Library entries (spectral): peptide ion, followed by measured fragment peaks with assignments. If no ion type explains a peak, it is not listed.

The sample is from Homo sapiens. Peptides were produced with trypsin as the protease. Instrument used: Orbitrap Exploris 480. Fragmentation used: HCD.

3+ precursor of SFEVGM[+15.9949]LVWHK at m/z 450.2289
120.081 54.8 immonium F
129.102 11.3 y1-H2O
130.086 7.5 y1-NH3
147.113 11.9 y1
159.092 4.6 immonium W
185.165 17.0 LV-CO internal
201.124 25.5 EV-CO internal
205.065 5.9 GM[+15.9949] internal
207.113 100.0 a2
211.107 5.1 EV-H2O internal
213.160 5.1 LV internal
229.118 3.0 EV internal
235.108 11.3 b2
249.124 5.8 FE-CO internal
266.160 7.8 y2-H2O
277.119 4.7 FE internal
284.172 20.5 y2
304.133 3.0 VGM[+15.9949] internal
318.147 4.0 GM[+15.9949]L internal
324.144 10.7 WH internal
411.733 6.6 y7-CH4SO^2
415.224 2.8 y6^2
417.218 3.1 VGM[+15.9949]L internal
423.216 2.9 VWH internal
443.738 9.3 y7^2
461.269 3.6 y8-CH4SO^2
470.251 15.4 y3
493.272 4.2 y8^2
548.783 4.9 y9-H2O^2
569.321 10.2 y4
682.400 13.3 y5
886.462 11.9 y7
Certainty: firm

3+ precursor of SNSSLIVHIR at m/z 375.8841
147.077 9.6 SS-CO internal
157.061 38.8 SS-H2O internal
173.128 20.9 SL-CO internal
174.087 6.7 a2
175.072 12.9 SS internal
175.119 37.3 y1
184.072 5.5 b2-H2O
185.055 22.0 b2-NH3
199.180 24.4 LI-CO internal
201.124 11.8 SL internal
202.082 23.7 b2
213.134 22.0 y3^2
227.175 6.9 LI internal
237.135 5.2 VH internal
251.150 8.4 HI internal
262.668 14.7 y4^2
270.145 20.5 SSL-H2O internal
271.104 6.5 b3-H2O
272.087 9.0 b3-NH3
288.157 8.2 SSL internal
288.203 19.0 y2
319.211 15.8 y5^2
350.218 8.8 IVH internal
359.121 4.0 b4-NH3
408.236 5.9 y3-NH3
425.261 54.8 y3
507.302 6.8 y4-NH3
524.329 100.0 y4
620.392 4.1 y5-NH3
637.413 72.3 y5
750.496 18.1 y6
Certainty: firm